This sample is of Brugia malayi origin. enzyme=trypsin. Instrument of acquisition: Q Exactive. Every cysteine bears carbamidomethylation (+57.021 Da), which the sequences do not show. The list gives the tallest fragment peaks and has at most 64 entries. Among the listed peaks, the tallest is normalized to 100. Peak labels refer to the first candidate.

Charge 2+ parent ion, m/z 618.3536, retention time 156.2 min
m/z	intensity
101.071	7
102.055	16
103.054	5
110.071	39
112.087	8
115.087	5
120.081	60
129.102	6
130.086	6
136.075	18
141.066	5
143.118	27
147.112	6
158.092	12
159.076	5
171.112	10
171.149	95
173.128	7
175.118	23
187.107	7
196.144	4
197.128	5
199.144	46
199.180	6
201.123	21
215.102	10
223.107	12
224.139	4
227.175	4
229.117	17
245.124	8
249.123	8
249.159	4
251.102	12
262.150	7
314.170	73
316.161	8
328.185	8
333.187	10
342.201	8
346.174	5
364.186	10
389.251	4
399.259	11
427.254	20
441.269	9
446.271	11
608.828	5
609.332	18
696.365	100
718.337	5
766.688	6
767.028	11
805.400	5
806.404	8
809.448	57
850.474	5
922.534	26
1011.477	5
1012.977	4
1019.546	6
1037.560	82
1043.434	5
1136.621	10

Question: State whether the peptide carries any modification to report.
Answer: No reportable modification.

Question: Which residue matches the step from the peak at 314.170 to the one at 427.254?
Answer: A residue mass of 113.084, that of leucine or isoleucine (L/I), matches the observed gap of 113.084.

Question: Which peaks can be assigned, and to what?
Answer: 175.118 (y1), 262.150 (y2), 333.187 (y3), 446.271 (y4), 609.332 (y5), 696.365 (y6), 809.448 (y7), 922.534 (y8), 1037.560 (y9), 1136.621 (y10), 199.144 (b2), 314.170 (b3), 427.254 (b4), 158.092 (y1-NH3), 245.124 (y2-NH3), 316.161 (y3-NH3), 1019.546 (y9-H2O), 171.149 (a2), 399.259 (a4), 141.066 (internal AS-H2O), 159.076 (internal AS), 173.128 (internal IS-CO), 187.107 (internal VD-CO), 199.180 (internal LI-CO), 201.123 (internal IS), 215.102 (internal VD), 223.107 (internal SY-CO), 227.175 (internal LI), 229.117 (internal DL), 251.102 (internal SY), 328.185 (internal VDL), 342.201 (internal DLI), 346.174 (internal ISY-H2O), 364.186 (internal ISY), 441.269 (internal VDLI), 112.087 (immonium R-NH3), 136.075 (immonium Y)

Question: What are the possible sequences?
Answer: VVDLISYIASR [0.99]